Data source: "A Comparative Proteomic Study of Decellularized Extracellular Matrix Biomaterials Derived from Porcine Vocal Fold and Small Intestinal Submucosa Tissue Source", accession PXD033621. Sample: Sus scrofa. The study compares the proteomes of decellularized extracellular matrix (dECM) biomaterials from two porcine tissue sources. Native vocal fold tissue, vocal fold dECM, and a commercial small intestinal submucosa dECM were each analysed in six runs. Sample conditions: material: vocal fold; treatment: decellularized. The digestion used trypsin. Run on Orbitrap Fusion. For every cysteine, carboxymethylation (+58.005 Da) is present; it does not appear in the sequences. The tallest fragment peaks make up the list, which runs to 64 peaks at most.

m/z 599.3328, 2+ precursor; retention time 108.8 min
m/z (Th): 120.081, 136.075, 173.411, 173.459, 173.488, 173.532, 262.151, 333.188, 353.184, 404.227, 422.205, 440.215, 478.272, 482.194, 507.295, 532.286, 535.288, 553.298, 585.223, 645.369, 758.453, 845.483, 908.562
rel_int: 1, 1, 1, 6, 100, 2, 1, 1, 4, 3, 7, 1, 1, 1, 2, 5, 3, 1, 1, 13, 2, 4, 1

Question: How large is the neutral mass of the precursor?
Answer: The calculation (m/z − 1.00728) × 2 returns 1196.651 Da.

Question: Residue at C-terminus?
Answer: Residue: arginine (R).

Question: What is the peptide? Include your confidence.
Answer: (-17.03)-QLQSIIQAASR
Chance of being right: 99%
Close rivals: none

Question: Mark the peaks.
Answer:
* 645.37 = y6
* 422.21 = b4-H2O
* 532.29 = y5
* 353.18 = b3
* 845.48 = y8
* 535.29 = b5-H2O
* 404.23 = y4
* 758.45 = y7
* 440.22 = b4
* 333.19 = y3
* 262.15 = y2
* 553.30 = b5
* 478.27 = y9-H2O^2+

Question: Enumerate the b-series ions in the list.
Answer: b3, b4 and b5.

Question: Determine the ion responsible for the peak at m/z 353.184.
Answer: m/z 353.184: b3, the first 3 residues (QLQ), charge 1+.